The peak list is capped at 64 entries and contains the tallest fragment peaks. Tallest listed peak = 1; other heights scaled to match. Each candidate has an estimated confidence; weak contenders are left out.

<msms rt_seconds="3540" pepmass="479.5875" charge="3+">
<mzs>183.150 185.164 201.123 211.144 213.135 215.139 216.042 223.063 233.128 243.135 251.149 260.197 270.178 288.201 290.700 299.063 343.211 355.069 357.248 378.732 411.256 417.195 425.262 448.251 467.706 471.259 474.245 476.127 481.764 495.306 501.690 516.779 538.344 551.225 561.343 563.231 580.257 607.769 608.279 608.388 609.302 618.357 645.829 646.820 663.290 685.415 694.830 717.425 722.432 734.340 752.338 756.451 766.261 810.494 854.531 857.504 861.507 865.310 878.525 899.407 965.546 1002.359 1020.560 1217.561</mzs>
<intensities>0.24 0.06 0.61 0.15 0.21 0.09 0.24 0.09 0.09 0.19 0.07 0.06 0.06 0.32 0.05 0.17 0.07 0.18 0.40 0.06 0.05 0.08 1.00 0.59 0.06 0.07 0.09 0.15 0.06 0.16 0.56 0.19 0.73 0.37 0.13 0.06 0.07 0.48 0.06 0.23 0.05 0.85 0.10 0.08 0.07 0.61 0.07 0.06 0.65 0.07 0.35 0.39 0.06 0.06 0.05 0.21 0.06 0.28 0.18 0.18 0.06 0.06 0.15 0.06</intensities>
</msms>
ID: KQC[Carbamidomethyl]YTAFLHLR (very strong)
Modifications: carbamidomethylation on C3 | Calculated monoisotopic mass: 1435.7394 Da | Share of listed intensity explained: 35% | Bond coverage: 7 of 10 | From protein: Phosphatidylinositol 3-kinase catalytic subunit type 3 (PIK3C3, Q8NEB9) | Precursor neutral mass: 1435.741 Da | Order not shown by the fragments: K1-C3, L10-R11
Identified fragments:
m/z 288.20: y2
m/z 425.26: y3
m/z 213.14: y3++
m/z 538.34: y4
m/z 685.42: y5
m/z 343.21: y5++
m/z 756.45: y6
m/z 378.73: y6++
m/z 857.50: y7
m/z 1020.56: y8
m/z 417.20: b3
m/z 580.26: b4
m/z 752.34: b6
m/z 899.41: b7
m/z 645.83: y10-H2O++
m/z 563.23: b4-NH3
m/z 663.29: b5-H2O
m/z 734.34: b6-H2O

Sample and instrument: Sample species: Homo sapiens. Conditions of this sample: strain: U87 glioma cell line; genotype: EGFRvIII mutant; extract: phosphotyrosine immunoprecipitation. The sample was digested using trypsin. Peptides were fragmented with HCD.